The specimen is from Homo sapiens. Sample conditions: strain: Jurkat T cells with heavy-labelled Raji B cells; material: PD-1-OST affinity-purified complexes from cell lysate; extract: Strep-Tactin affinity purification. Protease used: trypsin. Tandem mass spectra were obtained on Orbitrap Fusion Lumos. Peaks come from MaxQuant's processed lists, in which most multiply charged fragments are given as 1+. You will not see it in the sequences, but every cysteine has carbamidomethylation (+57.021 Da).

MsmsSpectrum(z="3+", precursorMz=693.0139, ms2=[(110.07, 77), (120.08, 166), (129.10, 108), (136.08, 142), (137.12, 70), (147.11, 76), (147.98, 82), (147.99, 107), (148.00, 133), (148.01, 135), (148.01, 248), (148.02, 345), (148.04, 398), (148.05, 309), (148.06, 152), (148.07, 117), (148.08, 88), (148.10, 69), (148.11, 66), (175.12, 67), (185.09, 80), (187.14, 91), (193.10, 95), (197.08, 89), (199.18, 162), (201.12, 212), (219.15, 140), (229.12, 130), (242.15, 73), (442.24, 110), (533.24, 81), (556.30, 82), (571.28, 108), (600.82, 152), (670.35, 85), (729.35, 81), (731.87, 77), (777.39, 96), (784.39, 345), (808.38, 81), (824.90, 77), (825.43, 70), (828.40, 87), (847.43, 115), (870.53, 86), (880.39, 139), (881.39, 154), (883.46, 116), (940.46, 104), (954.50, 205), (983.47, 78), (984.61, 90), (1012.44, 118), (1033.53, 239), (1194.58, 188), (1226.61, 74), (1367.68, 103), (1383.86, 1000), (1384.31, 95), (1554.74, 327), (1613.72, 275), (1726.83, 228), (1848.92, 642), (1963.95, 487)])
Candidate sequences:
#1 IDSIADHVNSAAVNVEEGTK(+8.01): very strong
Modifications: a heavy SILAC label on K20; Formula: C80[13C]6H141N23[15N]2O34; Matched intensity: 30%; Source protein: Syntaxin-17 (STX17, P56962); Location: 200-219; Organism: Homo sapiens; Residues whose order the peaks leave open: S3-I4, A5-D6, H7-V8, N9-A11, E17-K20
Explained peaks:
m/z 442.24: y4+
m/z 571.28: y5+
m/z 670.35: y6+
m/z 784.39: y7+
m/z 883.46: y8+
m/z 954.50: y9+
m/z 1226.61: y12+
m/z 731.87: y14++
m/z 824.90: y16++
m/z 1848.92: y18+
m/z 1963.95: y19+
m/z 229.12: b2+
m/z 1194.58: b12+
m/z 137.12: y1-H2O+
m/z 201.12: a2+
m/z 242.15: internal-AAV
m/z 110.07: imm(H)